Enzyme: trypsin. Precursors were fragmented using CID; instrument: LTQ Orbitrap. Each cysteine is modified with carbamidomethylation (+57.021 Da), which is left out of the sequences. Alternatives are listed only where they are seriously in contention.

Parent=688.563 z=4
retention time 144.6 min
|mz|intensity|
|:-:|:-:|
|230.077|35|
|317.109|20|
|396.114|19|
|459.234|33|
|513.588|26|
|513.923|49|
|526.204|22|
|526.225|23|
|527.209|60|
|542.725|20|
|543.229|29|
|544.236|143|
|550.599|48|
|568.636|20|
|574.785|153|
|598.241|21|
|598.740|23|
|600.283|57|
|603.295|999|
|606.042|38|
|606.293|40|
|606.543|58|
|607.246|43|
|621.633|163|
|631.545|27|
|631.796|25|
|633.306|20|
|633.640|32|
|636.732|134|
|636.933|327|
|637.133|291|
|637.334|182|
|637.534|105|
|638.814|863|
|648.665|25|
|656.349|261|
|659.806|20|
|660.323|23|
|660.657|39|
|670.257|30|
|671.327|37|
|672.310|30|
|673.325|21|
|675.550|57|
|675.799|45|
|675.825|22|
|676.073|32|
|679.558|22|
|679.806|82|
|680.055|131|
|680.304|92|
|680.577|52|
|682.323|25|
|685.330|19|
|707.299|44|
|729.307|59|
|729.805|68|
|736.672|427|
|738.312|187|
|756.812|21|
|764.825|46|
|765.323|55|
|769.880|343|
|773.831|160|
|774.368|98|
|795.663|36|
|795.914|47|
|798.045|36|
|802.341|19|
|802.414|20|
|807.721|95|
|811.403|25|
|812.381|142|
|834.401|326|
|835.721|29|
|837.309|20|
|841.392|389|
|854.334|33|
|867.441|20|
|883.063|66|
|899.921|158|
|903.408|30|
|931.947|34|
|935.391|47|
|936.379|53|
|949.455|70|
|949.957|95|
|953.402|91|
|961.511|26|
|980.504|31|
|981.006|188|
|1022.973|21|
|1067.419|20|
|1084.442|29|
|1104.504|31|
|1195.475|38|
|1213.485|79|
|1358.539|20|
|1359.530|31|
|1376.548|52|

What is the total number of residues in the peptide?
Residues: 23.

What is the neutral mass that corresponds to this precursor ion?
Taking the proton mass 1.00728 off the m/z and then multiplying by 4 gives 2750.223 Da.

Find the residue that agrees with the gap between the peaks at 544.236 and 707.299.
A difference of 163.063 is observed; it matches tyrosine (Y), residue mass 163.063.

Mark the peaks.
574.785 is y9++; 603.295 is y10++; 638.814 is y11++; 459.234 is y12+++; 769.880 is y13++; 513.588 is y13+++; 834.401 is y14++; 899.921 is y15++; 600.283 is y15+++; 949.455 is y16++; 633.306 is y16+++; 1022.973 is y17++; 682.323 is y17+++; 1104.504 is y18++; 736.672 is y18+++; 774.368 is y19+++; 812.381 is y20+++; 841.392 is y21+++; 659.806 is y22++++; 230.077 is b2; 317.109 is b3; 544.236 is b5; 707.299 is b6; 854.334 is b7; 953.402 is b8; 1084.442 is b9; 1213.485 is b10; 1376.548 is b11; 526.225 is b5-H2O; 527.209 is b5-NH3; 837.309 is b7-NH3; 935.391 is b8-H2O; 936.379 is b8-NH3; 1067.419 is b9-NH3; 1195.475 is b10-H2O; 1358.539 is b11-H2O; 1359.530 is b11-NH3; 633.640 is y16+++ isotope; 949.957 is y16++ isotope

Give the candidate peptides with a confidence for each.
DNSNLYM[Oxidation]VMEYVAGGEM[Oxidation]FSHLRR [confident]